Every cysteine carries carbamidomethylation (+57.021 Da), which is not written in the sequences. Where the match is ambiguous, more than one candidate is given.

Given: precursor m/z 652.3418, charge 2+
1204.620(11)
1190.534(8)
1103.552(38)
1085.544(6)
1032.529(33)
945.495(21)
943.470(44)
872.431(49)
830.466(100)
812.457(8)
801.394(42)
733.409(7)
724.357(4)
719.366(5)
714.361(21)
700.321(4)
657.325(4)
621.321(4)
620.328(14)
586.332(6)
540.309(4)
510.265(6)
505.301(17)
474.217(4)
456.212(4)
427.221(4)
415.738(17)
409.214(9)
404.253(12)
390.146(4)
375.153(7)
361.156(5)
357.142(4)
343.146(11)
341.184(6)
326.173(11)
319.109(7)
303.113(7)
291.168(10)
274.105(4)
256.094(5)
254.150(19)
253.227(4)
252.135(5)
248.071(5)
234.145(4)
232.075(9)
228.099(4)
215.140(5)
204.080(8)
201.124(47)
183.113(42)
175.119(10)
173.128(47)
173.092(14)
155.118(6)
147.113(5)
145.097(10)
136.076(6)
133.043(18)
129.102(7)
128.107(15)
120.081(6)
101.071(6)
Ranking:
* VTASDPLDTLGSK	0.99
PTMs: none | Formula: C55H94N14O22 | Monoisotopic mass: 1302.6667 Da | Mass error: +1.8 ppm | Explained intensity: 61% | Backbone bonds with an ion: 12 of 12 | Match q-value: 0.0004 | Protein's organism: Zalophus californianus | Neutral mass: 1302.669 Da
Identified fragments: 129.102: y1-H2O; 145.097: int(TA-CO); 147.113: y1; 173.092: int(TA); 173.128: a2; 183.113: b2-H2O; 201.124: b2; 215.140: int(TL); 234.145: y2; 254.150: b3-H2O; 256.094: int(ASD-H2O); 274.105: int(ASD); 291.168: y3; 326.173: int(DPL); 341.184: b4-H2O; 375.153: int(TASD); 404.253: y4; 415.738: y8^2; 427.221: int(PLDT); 456.212: b5-H2O; 474.217: b5; 505.301: y5; 540.309: int(PLDTL); 620.328: y6; 733.409: y7; 812.457: y8-H2O; 830.466: y8; 945.495: y9; 1032.529: y10; 1085.544: y11-H2O; 1103.552: y11; 1204.620: y12

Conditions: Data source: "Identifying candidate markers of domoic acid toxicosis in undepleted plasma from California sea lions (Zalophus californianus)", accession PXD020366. Organism of origin: Zalophus californianus. Sample details: material: plasma, undepleted. Proteins were cut into peptides with trypsin. The data come from Orbitrap Fusion Lumos.